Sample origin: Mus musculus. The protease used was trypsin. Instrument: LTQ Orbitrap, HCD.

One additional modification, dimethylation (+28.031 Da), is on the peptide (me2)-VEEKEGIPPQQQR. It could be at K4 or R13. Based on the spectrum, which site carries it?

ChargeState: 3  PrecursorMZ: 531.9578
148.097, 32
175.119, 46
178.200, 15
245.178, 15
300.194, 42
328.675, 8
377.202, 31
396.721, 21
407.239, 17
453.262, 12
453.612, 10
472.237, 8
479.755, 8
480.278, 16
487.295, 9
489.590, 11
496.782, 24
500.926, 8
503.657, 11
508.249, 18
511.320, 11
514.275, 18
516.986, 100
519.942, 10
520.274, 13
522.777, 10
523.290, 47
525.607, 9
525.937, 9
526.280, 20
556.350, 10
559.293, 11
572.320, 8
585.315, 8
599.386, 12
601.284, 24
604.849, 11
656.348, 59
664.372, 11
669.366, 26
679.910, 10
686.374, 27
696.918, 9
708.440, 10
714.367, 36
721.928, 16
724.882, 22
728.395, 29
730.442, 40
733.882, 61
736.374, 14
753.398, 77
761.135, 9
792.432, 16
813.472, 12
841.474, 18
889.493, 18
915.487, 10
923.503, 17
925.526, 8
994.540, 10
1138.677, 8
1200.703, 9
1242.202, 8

K4 carries the modification: (me2)-VEEK(me2)EGIPPQQQR. Fits K4, not R13: y1 at 175.119, y5 at 656.348 and y6 at 753.398.

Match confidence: 90%
What each peak is:
y1 175.119
y5^2 328.675
y6^2 377.202
int. EK(me2)EG 472.237
y12^3 489.590
p-NH3^3 526.280
y4 559.293
y10^2 604.849
y5 656.348
y11^2 669.366
y12-H2O^2 724.882
b6 728.395
y12^2 733.882
y6-NH3 736.374
y6 753.398
a7 813.472
b7 841.474
y8 923.503